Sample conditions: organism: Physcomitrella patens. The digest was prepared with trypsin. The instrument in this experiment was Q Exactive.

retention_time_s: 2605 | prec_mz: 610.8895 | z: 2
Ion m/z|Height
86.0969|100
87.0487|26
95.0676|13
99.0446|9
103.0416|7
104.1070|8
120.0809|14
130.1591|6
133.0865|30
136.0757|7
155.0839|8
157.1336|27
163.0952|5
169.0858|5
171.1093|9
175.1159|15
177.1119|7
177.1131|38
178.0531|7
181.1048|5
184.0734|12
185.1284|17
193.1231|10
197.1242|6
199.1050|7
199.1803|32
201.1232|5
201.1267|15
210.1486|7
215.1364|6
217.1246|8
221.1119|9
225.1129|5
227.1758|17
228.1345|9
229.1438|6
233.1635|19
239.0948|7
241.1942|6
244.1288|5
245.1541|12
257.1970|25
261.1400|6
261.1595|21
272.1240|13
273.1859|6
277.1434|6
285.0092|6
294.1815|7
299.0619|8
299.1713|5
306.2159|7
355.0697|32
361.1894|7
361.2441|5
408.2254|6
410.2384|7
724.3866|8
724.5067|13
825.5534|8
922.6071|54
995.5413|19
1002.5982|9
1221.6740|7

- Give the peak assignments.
  86.10 imm(L/I); 922.61 y(8); 157.13 a(2); 185.13 b(2); 175.12 y(1); 724.51 y(6); 825.55 y(7); 306.22 y(5) 2+; 299.17 b(3)

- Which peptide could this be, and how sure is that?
    ALNPTLPILIR, probability 99%

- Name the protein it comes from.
  Ribosomal protein/NADH dehydrogenase domain-containing protein (LOC112272942, A0A2K1IUJ9, Physcomitrium patens), residues 41 to 51.

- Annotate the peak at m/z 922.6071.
  The ion at m/z 922.6071 is y(8), corresponding to the last 8 residues (PTLPILIR), charge 1+.

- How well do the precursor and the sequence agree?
  With a calculated m/z of 610.8899, the error comes to -0.7 ppm.